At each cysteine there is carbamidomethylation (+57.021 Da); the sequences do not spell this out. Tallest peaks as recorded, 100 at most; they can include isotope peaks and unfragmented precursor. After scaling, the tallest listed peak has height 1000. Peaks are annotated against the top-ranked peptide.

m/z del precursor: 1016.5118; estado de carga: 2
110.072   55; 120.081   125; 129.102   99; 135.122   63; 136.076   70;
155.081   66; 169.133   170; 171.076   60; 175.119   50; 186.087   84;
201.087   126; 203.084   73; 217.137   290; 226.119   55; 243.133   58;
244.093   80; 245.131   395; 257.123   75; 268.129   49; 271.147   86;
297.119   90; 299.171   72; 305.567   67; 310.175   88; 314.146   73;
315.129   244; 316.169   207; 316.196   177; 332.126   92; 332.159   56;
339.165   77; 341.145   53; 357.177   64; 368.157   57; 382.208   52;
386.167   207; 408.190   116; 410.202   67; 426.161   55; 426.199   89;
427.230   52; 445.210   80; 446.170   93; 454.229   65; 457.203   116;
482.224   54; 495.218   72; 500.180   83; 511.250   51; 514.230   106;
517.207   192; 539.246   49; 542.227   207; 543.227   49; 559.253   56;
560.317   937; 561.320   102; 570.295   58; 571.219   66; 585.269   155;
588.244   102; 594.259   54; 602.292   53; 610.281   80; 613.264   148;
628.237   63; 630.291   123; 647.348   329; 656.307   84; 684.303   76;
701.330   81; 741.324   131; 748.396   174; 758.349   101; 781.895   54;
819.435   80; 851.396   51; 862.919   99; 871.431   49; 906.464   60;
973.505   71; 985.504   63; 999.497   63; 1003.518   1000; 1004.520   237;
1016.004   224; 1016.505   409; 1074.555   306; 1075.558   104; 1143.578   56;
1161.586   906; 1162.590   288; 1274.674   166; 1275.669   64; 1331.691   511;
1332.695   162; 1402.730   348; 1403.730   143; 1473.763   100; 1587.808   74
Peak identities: 316.196: y2 | 560.317: y4 | 647.348: y5 | 748.396: y6 | 819.435: y7 | 906.464: y8 | 1003.518: y9 | 1074.555: y10 | 1161.586: y11 | 1274.674: y12 | 1331.691: y13 | 1402.730: y14 | 1473.763: y15 | 1587.808: y16 | 245.131: b2 | 316.169: b3 | 445.210: b4 | 559.253: b5 | 630.291: b6 | 701.330: b7 | 758.349: b8 | 871.431: b9 | 135.122: y1-H2O | 299.171: y2-NH3 | 985.504: y9-H2O | 1143.578: y11-H2O | 542.227: b5-NH3 | 613.264: b6-NH3 | 684.303: b7-NH3 | 741.324: b8-NH3 | 217.137: a2 | 602.292: a6 | 1016.505: parent++ | 186.087: int(NA) | 201.087: int(AE) | 203.084: int(MA) | 244.093: int(EN) | 257.123: int(NAA) | 297.119: int(AEN-H2O) | 314.146: int(NAAG) | 315.129: int(AEN) | 332.126: int(MAE) | 332.159: int(SPF) | 357.177: int(PSAT) | 386.167: int(AENA) | 408.190: int(PFY) | 446.170: int(MAEN) | 120.081: imm F | 136.076: imm Y | 543.227: b5-NH3 13C | 561.320: y4 13C | 1004.520: y9 13C | 1075.558: y10 13C | 1162.590: y11 13C | 1275.669: y12 13C | 1332.695: y13 13C | 1403.730: y14 13C
Call: IMAENAAGISAPSATSPFYK[+6.0201]
Confidence in the match: high, 99%
Modifications: a heavy SILAC label on K20 | Formula: C84[13C]6H140N22O29S | Monoisotopic mass: 2031.0079 Da | Precursor mass error: +0.6 ppm | Bonds covered: 16 of 19 | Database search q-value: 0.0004 | Protein match: Titin (Ttn, A2ASS6) | Protein positions: 23518-23537 | Order not shown by the fragments: I1-M2, P17-F18, Y19-K20

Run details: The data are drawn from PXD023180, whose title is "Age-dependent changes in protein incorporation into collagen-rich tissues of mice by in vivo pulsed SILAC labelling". Sample origin: Mus musculus. Recorded for this sample: treatment: pulsed SILAC heavy lysine diet. Cleaved with trypsin. Fragment ions were generated by HCD.